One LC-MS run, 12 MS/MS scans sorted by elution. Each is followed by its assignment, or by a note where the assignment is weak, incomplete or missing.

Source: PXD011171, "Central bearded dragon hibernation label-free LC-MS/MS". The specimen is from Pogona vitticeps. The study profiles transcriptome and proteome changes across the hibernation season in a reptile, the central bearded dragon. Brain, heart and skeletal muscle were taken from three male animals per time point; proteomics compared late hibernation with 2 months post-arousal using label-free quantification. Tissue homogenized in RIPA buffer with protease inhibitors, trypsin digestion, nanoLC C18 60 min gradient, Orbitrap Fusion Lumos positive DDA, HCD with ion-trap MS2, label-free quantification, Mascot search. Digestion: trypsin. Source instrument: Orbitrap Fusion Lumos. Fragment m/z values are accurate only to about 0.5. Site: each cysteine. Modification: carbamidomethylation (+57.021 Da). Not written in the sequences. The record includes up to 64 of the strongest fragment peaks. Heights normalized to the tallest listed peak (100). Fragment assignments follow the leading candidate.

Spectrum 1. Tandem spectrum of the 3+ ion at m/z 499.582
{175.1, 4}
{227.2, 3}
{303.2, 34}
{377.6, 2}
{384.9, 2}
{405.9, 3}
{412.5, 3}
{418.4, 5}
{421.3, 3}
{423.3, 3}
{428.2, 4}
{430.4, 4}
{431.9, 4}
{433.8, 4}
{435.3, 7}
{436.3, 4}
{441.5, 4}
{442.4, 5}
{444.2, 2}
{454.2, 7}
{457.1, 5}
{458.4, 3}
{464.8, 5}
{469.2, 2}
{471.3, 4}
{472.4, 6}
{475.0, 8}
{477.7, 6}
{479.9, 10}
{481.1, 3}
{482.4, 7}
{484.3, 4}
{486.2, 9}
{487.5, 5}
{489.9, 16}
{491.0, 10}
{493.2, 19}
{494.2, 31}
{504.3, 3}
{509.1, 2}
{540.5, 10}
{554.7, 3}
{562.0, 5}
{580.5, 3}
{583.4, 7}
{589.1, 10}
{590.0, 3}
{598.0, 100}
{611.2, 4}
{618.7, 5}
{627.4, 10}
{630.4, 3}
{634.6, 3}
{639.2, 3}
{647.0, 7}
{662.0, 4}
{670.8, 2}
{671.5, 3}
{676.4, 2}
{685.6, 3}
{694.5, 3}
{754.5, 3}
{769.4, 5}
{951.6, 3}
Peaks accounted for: 175.1: y1 +R, 442.4: y7^2, 627.4: y11^2, 540.5: b10^2, 598.0: b11^2 +D, 589.1: b11-18^2, 303.2: y2 or a3
First choice: SRSVSPHRGDDQR - 95%
Backbone bonds with an ion: 5 of 12
Measured neutral mass: 1495.724 Da

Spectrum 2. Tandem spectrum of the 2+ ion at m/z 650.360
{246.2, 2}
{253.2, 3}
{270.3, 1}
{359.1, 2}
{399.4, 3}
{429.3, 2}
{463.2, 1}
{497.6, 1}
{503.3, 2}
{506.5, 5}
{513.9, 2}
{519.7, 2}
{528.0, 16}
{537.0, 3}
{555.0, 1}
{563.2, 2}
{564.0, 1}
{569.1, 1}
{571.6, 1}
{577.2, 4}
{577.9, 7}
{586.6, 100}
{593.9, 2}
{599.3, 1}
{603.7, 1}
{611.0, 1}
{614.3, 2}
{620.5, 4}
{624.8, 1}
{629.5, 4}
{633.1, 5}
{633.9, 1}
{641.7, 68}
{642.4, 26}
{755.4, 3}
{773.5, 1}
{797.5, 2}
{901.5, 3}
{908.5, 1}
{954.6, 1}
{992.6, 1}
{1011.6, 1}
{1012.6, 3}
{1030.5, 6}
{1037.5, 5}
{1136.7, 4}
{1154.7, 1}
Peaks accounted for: 901.5: y7, 1030.5: y8 +E, 399.4: b3 +IRE, 528.0: b8^2, 755.4: y6-18, 1012.6: y8-18, 253.2: b2-17, 1037.5: b8-17, 1136.7: b9-17, 641.7: precursor-18^2
First choice: IREQNRQEVK - 99%
Backbone bonds with an ion: 3 of 9
Measured neutral mass: 1298.705 Da

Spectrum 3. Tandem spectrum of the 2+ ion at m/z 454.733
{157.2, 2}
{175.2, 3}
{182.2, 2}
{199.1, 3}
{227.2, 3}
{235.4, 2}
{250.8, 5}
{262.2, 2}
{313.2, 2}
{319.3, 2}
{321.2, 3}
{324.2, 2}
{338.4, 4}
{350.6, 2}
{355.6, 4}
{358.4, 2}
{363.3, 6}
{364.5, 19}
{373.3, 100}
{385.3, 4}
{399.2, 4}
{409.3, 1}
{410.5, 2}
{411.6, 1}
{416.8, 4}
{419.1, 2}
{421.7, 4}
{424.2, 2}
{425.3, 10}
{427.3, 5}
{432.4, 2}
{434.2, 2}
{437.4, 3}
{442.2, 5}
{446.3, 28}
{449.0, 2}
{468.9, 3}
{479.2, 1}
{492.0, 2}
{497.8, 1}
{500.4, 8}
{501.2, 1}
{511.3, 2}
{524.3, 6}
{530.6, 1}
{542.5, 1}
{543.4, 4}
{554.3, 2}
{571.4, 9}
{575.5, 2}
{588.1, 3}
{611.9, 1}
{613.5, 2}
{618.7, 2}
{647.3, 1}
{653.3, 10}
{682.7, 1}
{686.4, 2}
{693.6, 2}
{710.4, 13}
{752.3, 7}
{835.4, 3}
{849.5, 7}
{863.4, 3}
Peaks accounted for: 182.2: y1 +Y, 524.3: y4 +GER, 653.3: y5 +E, 752.3: y6 +V, 385.3: b3 +RVE, 442.2: b4 +G, 571.4: b5 +E, 364.5: b6^2 +R, 321.2: y2-17, 424.2: b4-18, 425.3: b4-17, 554.3: b5-17, 710.4: b6-17
First choice: RVEGERY - 90%
Backbone bonds with an ion: 6 of 6
Measured neutral mass: 907.451 Da

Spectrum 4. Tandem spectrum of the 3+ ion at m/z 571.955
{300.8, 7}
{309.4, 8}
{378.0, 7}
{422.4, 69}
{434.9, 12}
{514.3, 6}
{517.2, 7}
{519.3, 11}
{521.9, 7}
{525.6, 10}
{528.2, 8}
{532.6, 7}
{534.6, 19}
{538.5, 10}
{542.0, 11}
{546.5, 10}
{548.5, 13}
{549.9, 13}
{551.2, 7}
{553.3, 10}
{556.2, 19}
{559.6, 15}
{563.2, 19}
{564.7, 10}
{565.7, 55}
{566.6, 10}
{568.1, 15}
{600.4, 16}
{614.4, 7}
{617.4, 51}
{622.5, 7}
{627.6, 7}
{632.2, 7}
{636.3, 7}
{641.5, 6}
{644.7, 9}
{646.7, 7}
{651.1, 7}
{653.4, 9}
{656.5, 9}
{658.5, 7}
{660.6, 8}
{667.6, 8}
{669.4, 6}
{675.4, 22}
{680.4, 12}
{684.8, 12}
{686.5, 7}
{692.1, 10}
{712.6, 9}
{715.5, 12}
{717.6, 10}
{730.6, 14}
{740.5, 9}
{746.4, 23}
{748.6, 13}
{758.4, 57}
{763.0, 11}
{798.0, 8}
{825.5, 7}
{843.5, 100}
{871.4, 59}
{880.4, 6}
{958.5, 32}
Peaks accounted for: 675.4: y5, 746.4: y6 +A, 843.5: y7 +P, 422.4: y7^2, 514.3: y9^2 +AL, 600.4: b6, 300.8: b6^2, 758.4: b8 +SA, 871.4: b9 +L, 825.5: y7-18, 669.4: b7-18
First choice: EGERGASALPAEENRK - 90%
Backbone bonds with an ion: 6 of 15
Measured neutral mass: 1712.843 Da

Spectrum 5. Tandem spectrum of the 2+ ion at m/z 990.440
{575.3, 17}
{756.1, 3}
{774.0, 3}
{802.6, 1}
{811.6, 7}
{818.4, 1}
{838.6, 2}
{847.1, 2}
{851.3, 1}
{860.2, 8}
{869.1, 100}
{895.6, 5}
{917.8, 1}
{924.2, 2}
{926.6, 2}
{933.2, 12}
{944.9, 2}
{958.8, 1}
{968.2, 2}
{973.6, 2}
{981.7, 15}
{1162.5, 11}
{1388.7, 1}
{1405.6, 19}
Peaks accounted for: nothing assigned
First choice: no peptide assigned
Measured neutral mass: 1978.865 Da

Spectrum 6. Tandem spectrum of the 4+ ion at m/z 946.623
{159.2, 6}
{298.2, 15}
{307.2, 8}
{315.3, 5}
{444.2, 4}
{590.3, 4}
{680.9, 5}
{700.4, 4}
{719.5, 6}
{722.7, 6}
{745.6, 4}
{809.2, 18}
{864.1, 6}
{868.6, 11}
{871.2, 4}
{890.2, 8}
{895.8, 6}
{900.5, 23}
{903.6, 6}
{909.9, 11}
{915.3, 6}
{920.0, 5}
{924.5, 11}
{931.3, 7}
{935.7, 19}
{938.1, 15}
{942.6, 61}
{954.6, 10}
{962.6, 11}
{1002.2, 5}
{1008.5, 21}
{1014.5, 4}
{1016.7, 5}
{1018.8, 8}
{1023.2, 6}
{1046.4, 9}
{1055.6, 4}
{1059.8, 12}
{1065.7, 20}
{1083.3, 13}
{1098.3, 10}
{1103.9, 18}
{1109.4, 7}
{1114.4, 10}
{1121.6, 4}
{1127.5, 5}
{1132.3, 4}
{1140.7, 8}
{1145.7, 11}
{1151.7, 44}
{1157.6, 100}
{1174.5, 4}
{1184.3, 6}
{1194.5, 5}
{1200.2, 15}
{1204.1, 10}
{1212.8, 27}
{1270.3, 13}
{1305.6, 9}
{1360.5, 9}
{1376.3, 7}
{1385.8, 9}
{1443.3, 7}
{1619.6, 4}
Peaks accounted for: nothing assigned
First choice: unassigned
Measured neutral mass: 3782.463 Da

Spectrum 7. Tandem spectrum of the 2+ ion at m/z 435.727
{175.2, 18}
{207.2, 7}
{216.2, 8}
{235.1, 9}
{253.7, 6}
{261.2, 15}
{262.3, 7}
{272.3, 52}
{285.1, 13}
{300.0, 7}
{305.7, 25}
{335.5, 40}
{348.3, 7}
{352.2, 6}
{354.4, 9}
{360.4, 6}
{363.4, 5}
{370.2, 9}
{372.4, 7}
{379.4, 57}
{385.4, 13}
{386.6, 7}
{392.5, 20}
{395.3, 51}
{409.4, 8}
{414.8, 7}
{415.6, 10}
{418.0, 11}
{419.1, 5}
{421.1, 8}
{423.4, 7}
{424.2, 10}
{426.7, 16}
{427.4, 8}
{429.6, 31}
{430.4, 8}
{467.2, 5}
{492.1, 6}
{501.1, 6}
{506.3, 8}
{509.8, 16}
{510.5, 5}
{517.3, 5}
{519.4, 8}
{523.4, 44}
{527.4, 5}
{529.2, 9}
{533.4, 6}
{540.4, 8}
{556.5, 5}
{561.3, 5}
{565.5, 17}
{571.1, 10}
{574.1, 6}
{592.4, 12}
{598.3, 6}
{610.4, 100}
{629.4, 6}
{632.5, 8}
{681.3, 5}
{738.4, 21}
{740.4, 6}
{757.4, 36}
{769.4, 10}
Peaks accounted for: 175.2: y1 +R, 395.3: y3 +GY, 523.4: y4 +K, 610.4: y5 +S, 305.7: y5^2, 757.4: y6 +F, 379.4: y6^2, 261.2: b2 +[Acetyl]-AF, 348.3: b3 +S, 533.4: b5 +KG, 506.3: y4-17, 592.4: y5-18, 740.4: y6-17, 426.7: precursor-18^2
First choice: [Acetyl]-AFSKGYR - 90%
Backbone bonds with an ion: 6 of 6
Measured neutral mass: 869.439 Da

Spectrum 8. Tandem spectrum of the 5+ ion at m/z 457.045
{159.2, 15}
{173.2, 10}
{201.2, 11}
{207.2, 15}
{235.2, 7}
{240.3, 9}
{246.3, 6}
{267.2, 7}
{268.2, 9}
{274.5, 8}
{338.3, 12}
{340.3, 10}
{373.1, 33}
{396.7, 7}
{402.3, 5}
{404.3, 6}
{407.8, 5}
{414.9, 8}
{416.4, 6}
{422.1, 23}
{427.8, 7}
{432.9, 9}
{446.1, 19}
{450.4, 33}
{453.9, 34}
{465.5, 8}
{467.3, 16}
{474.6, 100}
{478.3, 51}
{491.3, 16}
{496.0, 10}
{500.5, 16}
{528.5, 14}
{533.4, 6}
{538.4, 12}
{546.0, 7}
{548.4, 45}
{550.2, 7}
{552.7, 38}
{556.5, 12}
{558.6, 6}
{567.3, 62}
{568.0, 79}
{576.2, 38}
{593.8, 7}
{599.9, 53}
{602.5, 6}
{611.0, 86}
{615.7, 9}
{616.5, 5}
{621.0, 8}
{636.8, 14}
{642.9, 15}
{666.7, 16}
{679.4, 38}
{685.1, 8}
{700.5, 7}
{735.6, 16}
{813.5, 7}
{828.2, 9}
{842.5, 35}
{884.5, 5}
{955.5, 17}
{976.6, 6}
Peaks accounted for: nothing assigned
First choice: not identified
Measured neutral mass: 2280.189 Da

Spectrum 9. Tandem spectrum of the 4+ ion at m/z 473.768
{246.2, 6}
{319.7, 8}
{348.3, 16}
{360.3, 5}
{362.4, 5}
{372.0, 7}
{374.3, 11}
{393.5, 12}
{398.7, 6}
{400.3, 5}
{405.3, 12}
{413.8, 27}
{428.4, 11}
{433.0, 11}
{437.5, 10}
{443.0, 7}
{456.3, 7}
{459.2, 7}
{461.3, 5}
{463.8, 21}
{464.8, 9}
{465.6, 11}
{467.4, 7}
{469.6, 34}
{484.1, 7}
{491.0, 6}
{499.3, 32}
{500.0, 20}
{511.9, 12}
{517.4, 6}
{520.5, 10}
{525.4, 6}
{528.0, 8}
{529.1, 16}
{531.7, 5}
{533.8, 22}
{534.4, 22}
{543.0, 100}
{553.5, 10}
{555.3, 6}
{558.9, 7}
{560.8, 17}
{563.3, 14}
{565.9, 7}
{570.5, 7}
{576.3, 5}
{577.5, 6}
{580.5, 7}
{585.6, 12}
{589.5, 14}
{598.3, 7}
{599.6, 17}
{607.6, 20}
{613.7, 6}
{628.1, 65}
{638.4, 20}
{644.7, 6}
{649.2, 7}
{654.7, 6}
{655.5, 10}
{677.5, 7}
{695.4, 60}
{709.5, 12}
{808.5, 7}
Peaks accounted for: nothing assigned
First choice: no confident match
Measured neutral mass: 1891.043 Da

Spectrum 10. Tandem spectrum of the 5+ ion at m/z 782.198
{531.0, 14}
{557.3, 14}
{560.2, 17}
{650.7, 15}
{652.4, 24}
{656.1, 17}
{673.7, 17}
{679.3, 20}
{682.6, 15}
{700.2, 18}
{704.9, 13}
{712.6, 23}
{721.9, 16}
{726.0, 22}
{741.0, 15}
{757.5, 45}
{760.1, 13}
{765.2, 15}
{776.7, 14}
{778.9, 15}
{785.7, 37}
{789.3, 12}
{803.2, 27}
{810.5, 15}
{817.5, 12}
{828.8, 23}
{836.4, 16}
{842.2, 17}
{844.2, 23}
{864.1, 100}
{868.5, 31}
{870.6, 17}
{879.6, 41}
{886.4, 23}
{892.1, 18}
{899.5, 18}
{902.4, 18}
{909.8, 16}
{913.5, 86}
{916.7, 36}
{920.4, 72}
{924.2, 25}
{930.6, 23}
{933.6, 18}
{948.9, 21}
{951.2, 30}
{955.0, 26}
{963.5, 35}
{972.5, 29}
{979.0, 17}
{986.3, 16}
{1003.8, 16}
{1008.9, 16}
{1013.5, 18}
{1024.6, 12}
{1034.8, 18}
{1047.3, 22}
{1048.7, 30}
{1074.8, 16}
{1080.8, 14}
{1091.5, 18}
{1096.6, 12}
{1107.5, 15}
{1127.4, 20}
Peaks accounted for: nothing assigned
First choice: no confident match
Measured neutral mass: 3905.954 Da

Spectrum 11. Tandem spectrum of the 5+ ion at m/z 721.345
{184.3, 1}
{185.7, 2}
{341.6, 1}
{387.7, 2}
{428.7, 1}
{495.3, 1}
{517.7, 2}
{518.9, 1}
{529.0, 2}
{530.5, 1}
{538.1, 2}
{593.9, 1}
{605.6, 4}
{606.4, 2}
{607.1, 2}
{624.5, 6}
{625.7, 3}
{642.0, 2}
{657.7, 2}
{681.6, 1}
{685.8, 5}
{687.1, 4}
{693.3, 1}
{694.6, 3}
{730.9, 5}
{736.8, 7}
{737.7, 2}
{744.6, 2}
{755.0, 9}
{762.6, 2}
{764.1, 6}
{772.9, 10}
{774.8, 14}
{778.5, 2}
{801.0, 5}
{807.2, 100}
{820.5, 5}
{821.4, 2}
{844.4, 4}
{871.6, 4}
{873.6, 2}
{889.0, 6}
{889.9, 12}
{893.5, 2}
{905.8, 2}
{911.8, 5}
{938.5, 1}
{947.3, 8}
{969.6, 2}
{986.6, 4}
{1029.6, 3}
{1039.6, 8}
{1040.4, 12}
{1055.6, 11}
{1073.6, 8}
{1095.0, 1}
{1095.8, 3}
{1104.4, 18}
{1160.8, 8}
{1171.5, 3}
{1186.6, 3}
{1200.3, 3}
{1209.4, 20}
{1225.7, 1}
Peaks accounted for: 820.5: y14^2, 889.0: y15^2 +H, 1039.6: y17^2 +WD, 1104.4: y18^2 +E, 1160.8: y19^2 +L, 1209.4: y20^2 +P, 844.4: y21^3 +I, 871.6: b9, 986.6: b10 +D, 1073.6: b11 +S, 1186.6: b12 +I, 1040.4: b19^2, 1055.6: b11-18
First choice: SGRDTPASVDSIPLEWDHDYDLSRDLETAVSR - 90%
Backbone bonds with an ion: 10 of 31
Measured neutral mass: 3601.689 Da

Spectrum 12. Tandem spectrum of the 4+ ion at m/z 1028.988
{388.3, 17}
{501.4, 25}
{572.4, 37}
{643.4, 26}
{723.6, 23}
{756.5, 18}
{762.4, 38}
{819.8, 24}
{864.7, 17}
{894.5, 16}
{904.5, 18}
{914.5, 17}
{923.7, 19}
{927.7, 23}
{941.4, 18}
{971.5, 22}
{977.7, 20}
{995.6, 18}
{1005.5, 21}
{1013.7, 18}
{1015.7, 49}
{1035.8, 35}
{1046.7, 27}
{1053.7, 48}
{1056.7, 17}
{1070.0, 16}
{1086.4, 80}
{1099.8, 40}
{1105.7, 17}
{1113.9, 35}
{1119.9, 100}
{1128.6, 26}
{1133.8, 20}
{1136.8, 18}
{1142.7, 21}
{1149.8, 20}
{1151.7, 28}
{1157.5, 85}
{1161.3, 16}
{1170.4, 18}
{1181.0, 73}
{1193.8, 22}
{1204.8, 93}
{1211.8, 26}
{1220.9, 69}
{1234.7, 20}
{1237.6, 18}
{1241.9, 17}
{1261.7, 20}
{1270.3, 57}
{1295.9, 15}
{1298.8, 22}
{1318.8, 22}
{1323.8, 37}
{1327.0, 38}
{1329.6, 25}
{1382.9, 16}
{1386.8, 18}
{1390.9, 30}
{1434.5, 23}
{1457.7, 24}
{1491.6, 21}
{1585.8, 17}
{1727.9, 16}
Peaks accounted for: 923.7: y7, 1329.6: y10 +NYE, 1457.7: y11 +Q, 1585.8: y12 +K, 914.5: y14^2 +LE, 1035.8: y16^2 +EL, 1099.8: y17^2 +Q, 1220.9: y19^2 +EL, 1270.3: y20^2 +V, 1327.0: y21^2 +L, 1390.9: y22^2 +Q, 927.7: y22^3, 1434.5: y23^2 +S, 1491.6: y24^2 +N, 1113.9: y27^3 +NDE, 572.4: b6, 1211.8: y19-18^2, 756.5: b8-18, 1013.7: b19-18^2
First choice: LSNGSIDSNDENSQLVELQELLEKQNYEMTQMKER - 90%
Backbone bonds with an ion: 15 of 34
Measured neutral mass: 4111.923 Da